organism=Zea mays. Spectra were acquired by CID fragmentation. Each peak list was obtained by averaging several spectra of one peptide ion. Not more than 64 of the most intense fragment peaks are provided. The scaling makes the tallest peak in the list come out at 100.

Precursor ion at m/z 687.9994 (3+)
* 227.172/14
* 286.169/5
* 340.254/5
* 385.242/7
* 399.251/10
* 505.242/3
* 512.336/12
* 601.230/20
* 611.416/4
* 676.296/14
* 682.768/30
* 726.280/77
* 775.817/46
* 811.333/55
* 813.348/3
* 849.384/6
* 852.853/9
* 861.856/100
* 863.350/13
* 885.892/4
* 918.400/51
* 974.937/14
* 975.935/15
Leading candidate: LLITAVSYTGDDHGADSGGGR (99%)
Modified residues: none; Calculated mass: 2060.9763 Da; Bonds covered: 10 of 20; Order not shown by the fragments: T9-D12, G14-R21
Matched peaks:
- y18^2+, 861.856
- y15^2+, 726.280
- y17^2+, 811.333
- y19^2+, 918.400
- y16^2+, 775.817
- y14^2+, 682.768
- y13^2+, 601.230
- y8, 676.296
- y20^2+, 974.937
- b2, 227.172
- b5, 512.336
- int(LITA), 399.251
- y18-18^2+, 852.853
- int(ITAV), 385.242
- b3, 340.254
- int(ITA), 286.169
- y9, 813.348